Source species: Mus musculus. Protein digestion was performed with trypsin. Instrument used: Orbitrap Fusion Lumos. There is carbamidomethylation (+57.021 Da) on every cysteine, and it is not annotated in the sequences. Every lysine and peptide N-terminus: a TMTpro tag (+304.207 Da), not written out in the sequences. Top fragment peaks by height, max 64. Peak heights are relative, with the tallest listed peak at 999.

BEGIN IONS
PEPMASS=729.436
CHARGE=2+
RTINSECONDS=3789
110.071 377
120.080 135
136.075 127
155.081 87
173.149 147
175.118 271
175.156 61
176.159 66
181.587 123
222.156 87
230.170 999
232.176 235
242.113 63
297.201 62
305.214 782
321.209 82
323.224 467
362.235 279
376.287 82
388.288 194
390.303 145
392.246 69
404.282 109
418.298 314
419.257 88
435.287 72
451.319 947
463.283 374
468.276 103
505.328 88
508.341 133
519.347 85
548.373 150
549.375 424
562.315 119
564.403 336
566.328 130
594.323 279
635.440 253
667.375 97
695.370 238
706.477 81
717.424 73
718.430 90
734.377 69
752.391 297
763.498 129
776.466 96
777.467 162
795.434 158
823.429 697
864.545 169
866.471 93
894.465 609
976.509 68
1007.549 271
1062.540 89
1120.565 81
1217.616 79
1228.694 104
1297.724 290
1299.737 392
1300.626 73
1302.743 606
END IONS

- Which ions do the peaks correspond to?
  451.319 y1 +K, 564.403 y2 +L, 635.440 y3 +A, 706.477 y4 +A, 763.498 y5 +G, 864.545 y6 +T, 362.235 b1 +G, 463.283 b2 +T, 594.323 b3 +M, 695.370 b4 +T, 752.391 b5 +G, 823.429 b6 +A, 894.465 b7 +A, 1007.549 b8 +L, 734.377 b5-H2O, 435.287 a2, 566.328 a3, 667.375 a4, 795.434 a6, 866.471 a7, 305.214 cleaved tag

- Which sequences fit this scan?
  GTMTGAALK
Reliability: 0.99